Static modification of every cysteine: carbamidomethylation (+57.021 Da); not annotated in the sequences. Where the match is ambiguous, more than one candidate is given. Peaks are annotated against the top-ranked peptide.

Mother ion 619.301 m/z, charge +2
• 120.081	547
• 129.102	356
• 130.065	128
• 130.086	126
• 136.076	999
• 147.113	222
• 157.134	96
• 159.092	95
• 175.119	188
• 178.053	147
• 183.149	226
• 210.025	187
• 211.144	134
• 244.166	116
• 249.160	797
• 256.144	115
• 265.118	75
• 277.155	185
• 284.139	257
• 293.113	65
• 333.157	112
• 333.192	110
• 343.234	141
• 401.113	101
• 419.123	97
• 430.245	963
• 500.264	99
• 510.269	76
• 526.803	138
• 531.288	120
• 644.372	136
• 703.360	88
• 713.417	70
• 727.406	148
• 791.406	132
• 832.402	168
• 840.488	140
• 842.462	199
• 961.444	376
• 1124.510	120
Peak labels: 129.10 -> y1-H2O, 130.09 -> y1-NH3, 136.08 -> Imm-Y, 147.11 -> y1, 159.09 -> Imm-W, 183.15 -> IP-CO internal, 211.14 -> IP internal, 249.16 -> a2, 256.14 -> PW-CO internal, 265.12 -> YE-CO internal, 277.16 -> b2, 284.14 -> PW internal, 293.11 -> YE internal, 333.19 -> y2, 401.11 -> EEC-H2O internal, 419.12 -> EEC internal, 430.25 -> y3, 703.36 -> y5, 832.40 -> y6, 961.44 -> y7, 1124.51 -> y8
Potential peptides:
#1 LYEECIPWK - confident, 99%
Calculated monoisotopic mass: 1236.5849 Da
Share of listed intensity explained: 66%
Cleavages seen: 7 of 8
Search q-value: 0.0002
Measured neutral mass: 1236.587 Da
Residues whose order the peaks leave open: C5-I6

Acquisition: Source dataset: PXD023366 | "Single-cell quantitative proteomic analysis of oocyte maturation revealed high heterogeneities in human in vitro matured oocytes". The sample derives from Homo sapiens. Experimental condition: material: oocyte (single cell); time: metaphase II; treatment: in vitro maturation. Proteins were digested with trypsin. Instrument: Q Exactive HF, HCD.